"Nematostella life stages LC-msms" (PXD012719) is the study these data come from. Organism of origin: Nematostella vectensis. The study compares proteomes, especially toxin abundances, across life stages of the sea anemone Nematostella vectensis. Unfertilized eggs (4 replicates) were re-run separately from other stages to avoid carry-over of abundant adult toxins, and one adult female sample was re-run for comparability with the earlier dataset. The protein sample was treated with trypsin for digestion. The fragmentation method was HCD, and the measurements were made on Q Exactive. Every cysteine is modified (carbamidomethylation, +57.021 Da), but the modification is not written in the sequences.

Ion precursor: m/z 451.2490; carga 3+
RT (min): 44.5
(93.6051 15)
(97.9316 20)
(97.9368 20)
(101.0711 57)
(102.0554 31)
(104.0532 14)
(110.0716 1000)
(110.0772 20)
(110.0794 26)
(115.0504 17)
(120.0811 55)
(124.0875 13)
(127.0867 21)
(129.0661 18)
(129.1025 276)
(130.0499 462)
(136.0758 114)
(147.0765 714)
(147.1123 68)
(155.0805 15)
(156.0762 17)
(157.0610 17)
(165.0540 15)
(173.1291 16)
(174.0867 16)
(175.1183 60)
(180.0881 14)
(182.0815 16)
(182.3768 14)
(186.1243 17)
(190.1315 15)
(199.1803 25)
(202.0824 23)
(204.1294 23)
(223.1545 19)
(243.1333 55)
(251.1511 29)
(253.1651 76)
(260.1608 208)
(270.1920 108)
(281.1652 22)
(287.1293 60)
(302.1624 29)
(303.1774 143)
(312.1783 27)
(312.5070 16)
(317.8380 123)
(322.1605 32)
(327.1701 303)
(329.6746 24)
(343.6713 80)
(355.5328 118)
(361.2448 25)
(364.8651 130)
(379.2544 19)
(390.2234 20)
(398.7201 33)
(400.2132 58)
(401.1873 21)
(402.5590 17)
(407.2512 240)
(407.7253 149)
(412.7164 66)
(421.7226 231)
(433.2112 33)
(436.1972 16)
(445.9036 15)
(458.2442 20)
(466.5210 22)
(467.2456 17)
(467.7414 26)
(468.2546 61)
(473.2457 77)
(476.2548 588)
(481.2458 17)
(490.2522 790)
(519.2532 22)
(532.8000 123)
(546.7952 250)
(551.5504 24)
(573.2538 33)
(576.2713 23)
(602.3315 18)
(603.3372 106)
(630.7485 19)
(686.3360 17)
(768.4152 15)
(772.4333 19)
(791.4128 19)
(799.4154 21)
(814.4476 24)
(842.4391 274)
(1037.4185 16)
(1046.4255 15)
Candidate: IRHPGGSHHILQ (99%)
PTMs: none | Formula: C59H94N22O15 | Theoretical neutral mass: 1350.7269 Da | Error: -1.3 ppm | Explained intensity: 60% | Cleavages seen: 7 of 11 | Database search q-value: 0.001 | Neutral mass: 1350.725 Da | Peptide ends: one end was not made by the enzyme | Residues whose order the peaks leave open: I1-R2, P4-G5, G6-H8
Assignments:
- 147.0765: y1
- 260.1608: y2
- 791.4128: y7
- 473.2457: y9++
- 270.1920: b2
- 407.2512: b3
- 204.1294: b3++
- 281.1652: b5++
- 842.4391: b8
- 421.7226: b8++
- 490.2522: b9++
- 546.7952: b10++
- 603.3372: b11++
- 129.0661: y1-H2O
- 130.0499: y1-NH3
- 243.1333: y2-NH3
- 253.1651: b2-NH3
- 127.0867: b2-NH3++
- 390.2234: b3-NH3
- 412.7164: b8-H2O++
- 481.2458: b9-H2O++
- 379.2544: a3
- 814.4476: a8
- 115.0504: int(GG)
- 155.0805: int(PG)
- 202.0824: int(GGS)
- 223.1545: int(HI-CO)
- 251.1511: int(HI)
- 436.1972: int(PGGSH)
- 573.2538: int(PGGSHH)
- 101.0711: imm Q
- 110.0716: imm H